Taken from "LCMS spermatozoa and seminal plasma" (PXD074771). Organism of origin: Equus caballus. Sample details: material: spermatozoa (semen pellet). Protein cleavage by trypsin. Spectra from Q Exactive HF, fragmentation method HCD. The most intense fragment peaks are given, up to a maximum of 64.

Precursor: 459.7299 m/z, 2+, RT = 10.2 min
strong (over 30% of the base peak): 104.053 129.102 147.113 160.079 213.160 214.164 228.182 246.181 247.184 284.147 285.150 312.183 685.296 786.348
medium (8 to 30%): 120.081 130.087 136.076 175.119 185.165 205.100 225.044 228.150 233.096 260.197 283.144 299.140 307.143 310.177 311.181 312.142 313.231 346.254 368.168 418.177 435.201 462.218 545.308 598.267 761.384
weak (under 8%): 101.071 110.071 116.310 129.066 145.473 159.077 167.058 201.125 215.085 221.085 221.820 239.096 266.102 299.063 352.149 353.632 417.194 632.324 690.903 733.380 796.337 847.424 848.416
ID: AGGTGLGEEK [probable]
Mods: none; Formula: C37H63N11O16; Calculated mass: 917.4454 Da; Cleavages seen: 6 of 9; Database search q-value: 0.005; Taxon: Equus caballus
Fragment annotation: 147.113 is y1 | 129.102 is y1-H2O | 130.087 is y1-NH3 | 462.218 is y4 | 632.324 is y6 | 101.071 is a2 | 847.424 is y9 | 129.066 is b2 | 733.380 is y7
Further peaks fit a co-eluting peptide: MTSYQC(cam)K, charge 2, m/z 459.20; its peaks: 233.096 is b2 | 307.143 is y2 | 435.201 is y3 | 598.267 is y4 | 685.296 is y5 | 786.348 is y6